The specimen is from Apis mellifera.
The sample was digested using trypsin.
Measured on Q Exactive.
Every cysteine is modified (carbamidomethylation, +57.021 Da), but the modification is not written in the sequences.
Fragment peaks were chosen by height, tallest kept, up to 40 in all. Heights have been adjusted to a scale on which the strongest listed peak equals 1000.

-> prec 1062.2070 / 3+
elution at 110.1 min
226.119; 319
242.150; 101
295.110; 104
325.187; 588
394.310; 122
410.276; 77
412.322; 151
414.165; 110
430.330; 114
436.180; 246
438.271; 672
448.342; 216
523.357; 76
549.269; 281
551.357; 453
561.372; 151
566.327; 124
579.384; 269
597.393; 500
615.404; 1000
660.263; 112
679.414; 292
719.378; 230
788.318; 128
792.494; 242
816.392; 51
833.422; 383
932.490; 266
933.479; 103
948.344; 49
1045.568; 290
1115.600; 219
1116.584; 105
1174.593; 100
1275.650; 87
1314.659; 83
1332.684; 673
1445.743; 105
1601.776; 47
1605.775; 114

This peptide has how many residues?
28 amino acid residues.

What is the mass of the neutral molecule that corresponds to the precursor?
3183.599 Da [(m/z − 1.00728) × 3].

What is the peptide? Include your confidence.
1) IQPQVIIPDTTNMQCIGTEIVNGLLCEK (99%)

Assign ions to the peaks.
436.180 → y3
549.269 → y4
719.378 → y6
833.422 → y7
932.490 → y8
1045.568 → y9
1174.593 → y10
1275.650 → y11
1332.684 → y12
1445.743 → y13
1605.775 → y14
242.150 → b2
566.327 → b5
679.414 → b6
792.494 → b7
816.392 → y7-NH3
1314.659 → y12-H2O
325.187 → PQV internal
438.271 → PQVI internal
551.357 → PQVII internal
660.263 → PDTTNM internal